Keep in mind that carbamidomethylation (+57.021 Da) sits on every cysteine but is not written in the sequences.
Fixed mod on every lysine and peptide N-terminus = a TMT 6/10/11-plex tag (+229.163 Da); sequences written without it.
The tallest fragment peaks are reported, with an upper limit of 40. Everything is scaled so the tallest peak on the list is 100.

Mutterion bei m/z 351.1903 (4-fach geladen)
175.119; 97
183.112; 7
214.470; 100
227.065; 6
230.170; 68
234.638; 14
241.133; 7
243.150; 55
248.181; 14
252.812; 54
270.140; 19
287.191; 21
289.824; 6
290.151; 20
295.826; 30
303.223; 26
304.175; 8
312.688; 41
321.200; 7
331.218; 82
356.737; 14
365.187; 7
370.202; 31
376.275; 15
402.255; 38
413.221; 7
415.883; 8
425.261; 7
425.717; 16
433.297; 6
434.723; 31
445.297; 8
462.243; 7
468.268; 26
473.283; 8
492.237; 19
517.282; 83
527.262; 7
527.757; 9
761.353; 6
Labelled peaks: y1 = 175.119, y4 2+ = 243.150, y5 2+ = 321.200, y5 3+ = 214.470, y6 3+ = 252.812, y7 3+ = 295.826, b1 = 331.218, b2 = 402.255, b3 = 517.282, b5 = 761.353, y4-NH3 = 468.268, y4-NH3 2+ = 234.638, y5-NH3 2+ = 312.688, y6-NH3 2+ = 370.202, y7-NH3 2+ = 434.723, y8-NH3 2+ = 492.237, b8-H2O 2+ = 527.262, b8-NH3 2+ = 527.757, a1 = 303.223, whole tag = 230.170
Proposed peptide: TADEDRGPRR (prob. 99%)
Formula: C53[13C]4H97N20[15N]O20 | Cleavages seen: 7 of 9 | Protein: Eukaryotic translation initiation factor 3 subunit A (EIF3A, Q14152) | Residues whose order the peaks leave open: G7-R9

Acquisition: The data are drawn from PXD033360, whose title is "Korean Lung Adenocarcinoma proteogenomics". The analysed material came from Homo sapiens. The digesting enzyme was trypsin. Recorded with HCD fragmentation (instrument: Q Exactive).